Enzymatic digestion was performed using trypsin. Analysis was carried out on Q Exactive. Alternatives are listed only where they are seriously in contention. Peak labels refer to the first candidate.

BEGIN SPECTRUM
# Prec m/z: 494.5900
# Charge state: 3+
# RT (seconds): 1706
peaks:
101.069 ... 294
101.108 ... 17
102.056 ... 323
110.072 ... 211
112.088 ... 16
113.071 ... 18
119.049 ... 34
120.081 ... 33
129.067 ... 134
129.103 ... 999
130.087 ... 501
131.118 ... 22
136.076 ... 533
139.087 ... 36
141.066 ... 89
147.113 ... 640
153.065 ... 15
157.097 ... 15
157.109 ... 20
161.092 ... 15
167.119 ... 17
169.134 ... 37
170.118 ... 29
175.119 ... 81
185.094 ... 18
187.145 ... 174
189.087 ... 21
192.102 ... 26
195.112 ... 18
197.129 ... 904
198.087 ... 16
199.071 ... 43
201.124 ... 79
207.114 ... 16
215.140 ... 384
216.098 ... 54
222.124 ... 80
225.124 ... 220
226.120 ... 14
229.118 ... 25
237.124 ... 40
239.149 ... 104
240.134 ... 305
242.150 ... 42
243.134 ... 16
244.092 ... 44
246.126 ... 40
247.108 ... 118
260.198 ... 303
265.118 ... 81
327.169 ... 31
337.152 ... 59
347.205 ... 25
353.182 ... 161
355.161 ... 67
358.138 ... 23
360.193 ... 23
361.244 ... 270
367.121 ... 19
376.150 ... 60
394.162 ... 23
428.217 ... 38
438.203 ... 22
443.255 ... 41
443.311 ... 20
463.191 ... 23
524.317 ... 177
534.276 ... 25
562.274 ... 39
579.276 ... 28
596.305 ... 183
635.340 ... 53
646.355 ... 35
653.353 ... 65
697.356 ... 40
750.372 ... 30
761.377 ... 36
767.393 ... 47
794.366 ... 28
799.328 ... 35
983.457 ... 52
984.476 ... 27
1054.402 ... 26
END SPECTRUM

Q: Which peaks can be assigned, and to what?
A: y_1 +K 147.113 | y_2 +L 260.198 | y_3 +T 361.244 | y_5 +EY 653.353 | y_6 +N 767.393 | y_8 +DT 983.457 | b_2 +EL 243.134 | y_1-18 129.103 | y_1-17 130.087 | y_5-18 635.340 | y_6-17 750.372 | b_2-18 225.124 | b_3-18 353.182 | b_5-18 596.305 | b_6-18 697.356 | a_1 102.056 | a_2 215.140 | int. TN-18 198.087 | int. TN 216.098 | int. YT-28 237.124 | int. LQ 242.150 | int. NE 244.092 | int. YT-18 247.108 | int. YT 265.118 | int. EYT-18 376.150 | int. EYT 394.162 | K immonium 101.108 | Y immonium 136.076

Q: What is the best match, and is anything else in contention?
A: ELQKDTNEYTLK
Probability correct: 99%

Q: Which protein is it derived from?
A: AbgT family transporter (ydaH, A0A0B7GZB1, Treponema phagedenis), residues 289 to 300.

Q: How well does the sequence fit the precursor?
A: The mass error is +4.9 ppm, as the calculated m/z is 494.5876.

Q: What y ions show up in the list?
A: y1, y2, y3, y5, y6 and y8.

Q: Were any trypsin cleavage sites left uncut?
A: The peptide has 1, after K4.